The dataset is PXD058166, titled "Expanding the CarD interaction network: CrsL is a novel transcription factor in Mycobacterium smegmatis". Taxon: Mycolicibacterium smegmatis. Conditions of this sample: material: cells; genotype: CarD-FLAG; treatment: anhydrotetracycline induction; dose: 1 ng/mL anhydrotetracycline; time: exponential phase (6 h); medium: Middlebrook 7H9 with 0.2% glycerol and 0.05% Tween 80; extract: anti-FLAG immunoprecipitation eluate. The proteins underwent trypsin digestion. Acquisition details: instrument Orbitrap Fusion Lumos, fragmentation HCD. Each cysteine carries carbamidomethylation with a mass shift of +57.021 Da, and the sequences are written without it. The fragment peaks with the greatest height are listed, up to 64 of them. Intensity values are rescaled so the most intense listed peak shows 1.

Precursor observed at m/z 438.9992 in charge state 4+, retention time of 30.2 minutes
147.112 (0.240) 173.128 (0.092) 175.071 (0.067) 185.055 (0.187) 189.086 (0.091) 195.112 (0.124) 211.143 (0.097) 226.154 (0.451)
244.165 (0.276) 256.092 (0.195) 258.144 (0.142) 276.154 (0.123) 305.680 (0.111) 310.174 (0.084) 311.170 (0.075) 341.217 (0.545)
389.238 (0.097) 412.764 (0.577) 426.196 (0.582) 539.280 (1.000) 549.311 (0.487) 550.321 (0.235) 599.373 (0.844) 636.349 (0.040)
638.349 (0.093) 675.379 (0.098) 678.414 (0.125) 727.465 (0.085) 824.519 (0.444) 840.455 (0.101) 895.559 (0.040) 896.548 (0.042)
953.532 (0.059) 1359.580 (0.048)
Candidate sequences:
1) EAKDLVDSAPKPLLEK (confidence 0.99)
Modifications: none
Formula: C78H133N19O26
Monoisotopic mass: 1751.9669 Da
Share of listed intensity explained: 70%
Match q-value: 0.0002
Source protein: Large ribosomal subunit protein bL12 (rplL, I7G5C1)
Organism: Mycolicibacterium smegmatis
Order not fixed by the main ion series: E1-V6, D7-S8, P12-L13
Peak identities: 147.11 = y1, 276.15 = y2, 389.24 = y3, 599.37 = y5, 727.47 = y6, 824.52 = y7, 412.76 = y7++, 895.56 = y8, 549.31 = y10++, 258.14 = y2-H2O, 311.17 = b3-H2O, 426.20 = b4-H2O, 539.28 = b5-H2O, 638.35 = b6-H2O, 211.14 = int PL, 226.15 = int PK, 678.41 = int PKPLLE